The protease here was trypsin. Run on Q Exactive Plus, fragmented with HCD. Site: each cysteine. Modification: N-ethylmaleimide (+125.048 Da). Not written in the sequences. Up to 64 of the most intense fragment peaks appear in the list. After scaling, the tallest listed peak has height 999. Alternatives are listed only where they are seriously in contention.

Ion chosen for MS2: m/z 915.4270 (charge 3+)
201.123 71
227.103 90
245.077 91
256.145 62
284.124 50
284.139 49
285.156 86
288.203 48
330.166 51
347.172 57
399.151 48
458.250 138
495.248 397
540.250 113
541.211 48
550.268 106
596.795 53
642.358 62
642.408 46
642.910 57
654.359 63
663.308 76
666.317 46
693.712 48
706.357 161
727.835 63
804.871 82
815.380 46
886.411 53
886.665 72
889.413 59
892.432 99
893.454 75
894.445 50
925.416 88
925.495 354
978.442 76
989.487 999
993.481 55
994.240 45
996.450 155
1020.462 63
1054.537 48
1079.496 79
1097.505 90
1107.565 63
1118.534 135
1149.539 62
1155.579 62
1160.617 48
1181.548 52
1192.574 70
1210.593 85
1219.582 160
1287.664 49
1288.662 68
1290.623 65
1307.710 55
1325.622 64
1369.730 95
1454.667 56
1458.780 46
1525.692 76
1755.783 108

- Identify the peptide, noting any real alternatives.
  ETLAHNMQATLDEATEPWGVM[+15.9949]VER
Probability: 98%

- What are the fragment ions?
  227.103 → int. EP
245.077 → int. DE
256.145 → int. PW-CO
284.139 → int. PW
330.166 → int. TLD
495.248 → y8²⁺
540.250 → b10-H2O²⁺
550.268 → y4
596.795 → b11-H2O²⁺
642.358 → y6-CH4SO
663.308 → b12²⁺
666.317 → b6
706.357 → y6
727.835 → b13²⁺
804.871 → b15-H2O²⁺
815.380 → y14-H2O²⁺
892.432 → y7
925.416 → b8
925.495 → y8-CH4SO
978.442 → b9-H2O
989.487 → y8
996.450 → b9
1054.537 → y9-CH4SO
1079.496 → b10-H2O
1097.505 → b10
1118.534 → y9
1155.579 → y10-CH4SO
1192.574 → b11-H2O
1210.593 → b11
1219.582 → y10
1290.623 → y11
1325.622 → b12
1454.667 → b13
1525.692 → b14
1755.783 → b16

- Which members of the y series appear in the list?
  y4, y6, y7, y8, y9, y10 and y11.

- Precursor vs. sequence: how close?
  The m/z should be 915.4267 in theory, so the error is +0.4 ppm.

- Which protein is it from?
  Mec2 (Mec2, Q9VWL0), residues 202 to 225.